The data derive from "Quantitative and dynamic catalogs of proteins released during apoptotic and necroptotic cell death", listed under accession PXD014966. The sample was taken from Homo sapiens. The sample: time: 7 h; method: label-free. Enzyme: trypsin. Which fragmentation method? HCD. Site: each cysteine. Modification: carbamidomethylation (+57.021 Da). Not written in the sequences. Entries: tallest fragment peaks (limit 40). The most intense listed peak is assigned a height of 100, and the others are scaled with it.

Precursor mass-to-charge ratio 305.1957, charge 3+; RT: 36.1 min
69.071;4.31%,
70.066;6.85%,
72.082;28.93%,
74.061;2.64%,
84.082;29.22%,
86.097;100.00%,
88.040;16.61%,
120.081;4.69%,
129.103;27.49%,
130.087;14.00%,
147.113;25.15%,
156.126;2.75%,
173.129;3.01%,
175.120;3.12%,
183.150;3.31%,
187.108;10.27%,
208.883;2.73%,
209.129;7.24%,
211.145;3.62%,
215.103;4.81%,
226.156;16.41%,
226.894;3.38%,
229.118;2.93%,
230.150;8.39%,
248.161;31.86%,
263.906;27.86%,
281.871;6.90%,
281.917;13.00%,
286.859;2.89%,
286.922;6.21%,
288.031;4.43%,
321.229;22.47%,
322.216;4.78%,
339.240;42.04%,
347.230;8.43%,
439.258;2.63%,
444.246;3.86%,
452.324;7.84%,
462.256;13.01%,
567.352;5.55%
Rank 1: KPILDVTK
Probability: 90%
Modifications: none | Mass error: +0.9 ppm | Share of listed intensity explained: 84% | Neutral mass: 912.565 Da | Residues whose order the peaks leave open: K1-P2
Interpreted peaks: 70.066 -> immonium P, 72.082 -> immonium V, 74.061 -> y1²⁺, 84.082 -> immonium K-NH3, 86.097 -> immonium L/I, 88.040 -> immonium D, 129.103 -> y1-H2O, 130.087 -> y1-NH3, 147.113 -> y1, 183.150 -> internal PI-CO, 187.108 -> internal DV-CO, 209.129 -> b2-NH3, 211.145 -> internal PI, 215.103 -> internal DV, 226.156 -> b2, 229.118 -> internal LD, 230.150 -> y2-H2O, 248.161 -> y2, 321.229 -> b3-H2O, 322.216 -> b3-NH3, 339.240 -> b3, 347.230 -> y3, 439.258 -> internal PILD, 444.246 -> y4-H2O, 452.324 -> b4, 462.256 -> y4, 567.352 -> b5